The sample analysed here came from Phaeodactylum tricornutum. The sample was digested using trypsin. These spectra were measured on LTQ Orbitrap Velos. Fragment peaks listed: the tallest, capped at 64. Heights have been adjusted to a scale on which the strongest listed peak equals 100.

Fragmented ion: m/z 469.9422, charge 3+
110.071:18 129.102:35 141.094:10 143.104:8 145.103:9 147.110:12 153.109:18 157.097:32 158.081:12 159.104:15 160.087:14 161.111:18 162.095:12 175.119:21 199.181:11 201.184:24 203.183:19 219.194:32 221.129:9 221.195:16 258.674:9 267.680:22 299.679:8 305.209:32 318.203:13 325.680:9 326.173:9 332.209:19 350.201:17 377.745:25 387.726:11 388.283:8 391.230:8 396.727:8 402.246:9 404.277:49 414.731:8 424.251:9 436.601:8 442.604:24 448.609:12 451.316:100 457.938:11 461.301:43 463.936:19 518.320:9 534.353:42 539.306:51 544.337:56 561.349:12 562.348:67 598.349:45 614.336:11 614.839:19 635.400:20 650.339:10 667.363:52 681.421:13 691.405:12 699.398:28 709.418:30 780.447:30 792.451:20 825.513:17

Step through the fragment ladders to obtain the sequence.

The uncharged mass of the precursor at m/z 469.9422 (3+) is 1406.805 Da.

y ions in order from the C-terminus, measured from water plus a proton (19.018):
y1 451.316: +432.298 = K(+304.21)
y2 598.349: +147.033 = M(+15.99)
y3 699.398: +101.049 = T
Difference between MH+ and the last y ion: 708.41 = unidentified residues

Series: b; read from: N-terminus; start: a proton (1.007):
b1 404.277: +403.270 = V with the terminal +304.21
b2 461.301: +57.024 = G
b3 562.348: +101.047 = T
b4 709.418: +147.070 = F
MH+ minus water minus the last b ion: 680.38 = unidentified residues

Record: peptide [+304.2054]-VGTFTM[+15.9949]K[+304.2054], matched; mass 1406.805 Da, calculated.

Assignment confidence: near certain, 99%
Annotated peaks:
451.316 → y1
598.349 → y2
299.679 → y2(2+)
699.398 → y3
350.201 → y3(2+)
404.277 → b1
461.301 → b2
562.348 → b3
709.418 → b4
267.680 → y2-CH4SO(2+)
635.400 → y3-CH4SO
318.203 → y3-CH4SO(2+)
414.731 → y4-H2O(2+)
544.337 → b3-H2O
691.405 → b4-H2O
792.451 → b5-H2O
534.353 → a3
681.421 → a4
448.609 → precursor-CH4SO(3+)
463.936 → precursor-H2O(3+)
305.209 → whole tag